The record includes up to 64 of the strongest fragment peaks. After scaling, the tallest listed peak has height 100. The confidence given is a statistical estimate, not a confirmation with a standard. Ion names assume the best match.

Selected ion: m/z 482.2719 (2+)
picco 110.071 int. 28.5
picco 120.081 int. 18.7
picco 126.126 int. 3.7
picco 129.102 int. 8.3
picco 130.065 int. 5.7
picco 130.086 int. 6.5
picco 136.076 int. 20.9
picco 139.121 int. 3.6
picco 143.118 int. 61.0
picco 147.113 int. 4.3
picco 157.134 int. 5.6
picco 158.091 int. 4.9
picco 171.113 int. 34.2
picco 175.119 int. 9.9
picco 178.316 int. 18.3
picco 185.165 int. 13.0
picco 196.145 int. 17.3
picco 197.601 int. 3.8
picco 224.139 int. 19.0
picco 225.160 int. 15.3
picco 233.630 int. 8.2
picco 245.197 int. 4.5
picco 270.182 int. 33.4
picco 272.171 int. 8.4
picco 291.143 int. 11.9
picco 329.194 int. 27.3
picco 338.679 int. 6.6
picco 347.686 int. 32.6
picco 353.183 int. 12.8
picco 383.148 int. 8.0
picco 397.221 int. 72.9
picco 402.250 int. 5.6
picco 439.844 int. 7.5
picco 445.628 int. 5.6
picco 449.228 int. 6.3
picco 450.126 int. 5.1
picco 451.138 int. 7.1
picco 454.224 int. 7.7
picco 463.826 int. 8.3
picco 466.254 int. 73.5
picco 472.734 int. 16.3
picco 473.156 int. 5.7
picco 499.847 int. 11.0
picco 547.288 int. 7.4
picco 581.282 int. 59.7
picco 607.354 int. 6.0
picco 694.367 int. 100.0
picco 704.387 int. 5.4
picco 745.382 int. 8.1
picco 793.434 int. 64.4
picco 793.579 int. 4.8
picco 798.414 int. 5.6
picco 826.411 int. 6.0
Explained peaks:
| m/z | ion |
|---|---|
| 175.12 | y1 +R |
| 272.17 | y2 +P |
| 329.19 | y3 +G |
| 466.25 | y4 +H |
| 233.63 | y4(2+) |
| 581.28 | y5 +D |
| 291.14 | y5(2+) |
| 694.37 | y6 +L |
| 347.69 | y6(2+) |
| 793.43 | y7 +V |
| 397.22 | y7(2+) |
| 171.11 | b2 +GL |
| 270.18 | b3 +V |
| 158.09 | y1-NH3 |
| 449.23 | y4-NH3 |
| 338.68 | y6-H2O(2+) |
| 143.12 | a2 |
| 110.07 | imm H |
Assignment: GLVLDHGPR
Confidence: 0.99
Not ruled out: n/a
PTMs: none
Elemental formula: C42H70N14O12
Calculated monoisotopic mass: 962.5298 Da
Error: -0.5 ppm
Matched intensity: 67%
Backbone bonds with an ion: 7 of 8
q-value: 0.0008

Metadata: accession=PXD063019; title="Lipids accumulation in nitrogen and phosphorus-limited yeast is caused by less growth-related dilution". The study covers Yarrowia lipolytica and Rhodotorula toruloides. The study tests whether lipid accumulation in nitrogen- or phosphorus-limited oleaginous yeasts comes from higher lipid biosynthetic flux or from less dilution by growth, using 13C-glucose tracing and quantitative proteomics in Rhodotorula toruloides and Yarrowia lipolytica. These runs are label-free, absolute-quantification proteomics of R. toruloides lysate spiked with the UPS2 standard and fractionated by reverse-phase HPLC. Recorded for this sample: strain: IFO0880; material: cells; method: label-free data-dependent acquisition, Orbitrap Fusion Lumos. enzyme=trypsin. For these spectra the fragmentation method was HCD.